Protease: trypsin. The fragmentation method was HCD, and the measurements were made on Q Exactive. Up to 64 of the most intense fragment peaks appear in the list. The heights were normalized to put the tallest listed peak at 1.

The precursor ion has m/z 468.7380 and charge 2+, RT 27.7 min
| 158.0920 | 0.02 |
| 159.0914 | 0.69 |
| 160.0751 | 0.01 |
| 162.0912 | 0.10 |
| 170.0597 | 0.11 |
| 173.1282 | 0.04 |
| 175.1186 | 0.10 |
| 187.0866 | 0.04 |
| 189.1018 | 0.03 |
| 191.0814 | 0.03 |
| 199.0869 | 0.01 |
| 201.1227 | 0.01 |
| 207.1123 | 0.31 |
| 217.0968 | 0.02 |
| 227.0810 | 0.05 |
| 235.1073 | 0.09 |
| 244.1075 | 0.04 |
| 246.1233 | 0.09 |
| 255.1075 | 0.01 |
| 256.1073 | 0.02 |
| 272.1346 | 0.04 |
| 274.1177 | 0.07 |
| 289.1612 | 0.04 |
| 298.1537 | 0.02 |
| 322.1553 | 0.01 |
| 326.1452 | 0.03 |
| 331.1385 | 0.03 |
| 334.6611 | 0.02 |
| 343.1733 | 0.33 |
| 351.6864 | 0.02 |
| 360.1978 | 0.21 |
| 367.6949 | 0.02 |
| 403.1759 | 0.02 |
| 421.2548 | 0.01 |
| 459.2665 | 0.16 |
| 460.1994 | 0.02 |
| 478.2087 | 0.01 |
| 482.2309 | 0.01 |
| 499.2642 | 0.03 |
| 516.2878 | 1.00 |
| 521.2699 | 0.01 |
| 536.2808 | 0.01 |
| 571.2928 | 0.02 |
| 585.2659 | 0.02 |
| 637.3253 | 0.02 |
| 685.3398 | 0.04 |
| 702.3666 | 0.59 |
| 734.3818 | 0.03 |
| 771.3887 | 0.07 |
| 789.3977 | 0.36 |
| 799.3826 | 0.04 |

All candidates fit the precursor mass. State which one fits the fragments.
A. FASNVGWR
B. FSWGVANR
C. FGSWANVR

Candidate B. In terms of matched b and y ions, the counts are 2 for A, 10 for B and 4 for C.

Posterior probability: 0.99
Peak identities: y1 175.12 | y2 289.16 | y3 360.20 | y4 459.27 | y5 516.29 | y6 702.37 | y6++ 351.69 | y7 789.40 | b2 235.11 | b4 478.21 | y1-NH3 158.09 | y2-NH3 272.13 | y3-NH3 343.17 | y5-NH3 499.26 | y6-NH3 685.34 | y7-H2O 771.39 | b2-H2O 217.10 | b3-H2O 403.18 | b4-H2O 460.20 | a2 207.11 | int WG 244.11 | int SW-CO 246.12 | int SW-H2O 256.11 | int SW 274.12 | int SWG 331.14 | imm. W 159.09
Apparently also in the isolation window: SLPTDFVR, charge 2, m/z 467.75; its peaks: b2 201.12 | y3 421.25 | y4 536.28 | y5 637.33 | y6 734.38